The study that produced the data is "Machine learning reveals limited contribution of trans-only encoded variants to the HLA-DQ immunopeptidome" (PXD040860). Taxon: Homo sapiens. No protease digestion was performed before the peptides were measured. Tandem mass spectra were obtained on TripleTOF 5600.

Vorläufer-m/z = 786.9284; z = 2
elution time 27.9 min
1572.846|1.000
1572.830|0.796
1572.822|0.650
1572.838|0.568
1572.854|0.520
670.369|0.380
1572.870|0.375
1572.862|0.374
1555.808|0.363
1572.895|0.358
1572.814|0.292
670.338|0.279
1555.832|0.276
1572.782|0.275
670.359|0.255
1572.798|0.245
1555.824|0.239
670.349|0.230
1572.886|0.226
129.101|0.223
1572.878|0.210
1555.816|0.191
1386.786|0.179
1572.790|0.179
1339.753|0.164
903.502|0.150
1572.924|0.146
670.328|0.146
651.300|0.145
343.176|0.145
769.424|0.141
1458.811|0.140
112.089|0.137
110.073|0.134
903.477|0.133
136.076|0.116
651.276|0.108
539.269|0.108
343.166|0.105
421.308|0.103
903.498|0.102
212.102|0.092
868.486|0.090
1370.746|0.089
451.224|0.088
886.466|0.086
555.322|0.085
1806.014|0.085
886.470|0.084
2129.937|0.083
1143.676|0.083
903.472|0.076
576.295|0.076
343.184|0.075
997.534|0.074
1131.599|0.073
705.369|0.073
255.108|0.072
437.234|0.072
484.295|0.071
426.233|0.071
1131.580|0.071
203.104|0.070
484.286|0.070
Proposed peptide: ADRVLDVVERSLSN [fairly confident]
Error: +9.9 ppm
Share of listed intensity explained: 17%
Bond coverage: 8 of 13
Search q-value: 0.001
Protein: Ectonucleoside triphosphate diphosphohydrolase 1 (ENTPD1, P49961)
Species: Homo sapiens
Matched peaks: 112.089 immonium R-NH3; 343.176 b3; 426.233 b8-NH3^2+; 555.322 b5; 576.295 y5; 670.349 b6; 705.369 y6; 769.424 b7; 868.486 b8; 886.466 y8-NH3; 903.498 y8; 997.534 b9; 1131.599 y10; 1386.786 y12; 1572.838 precursor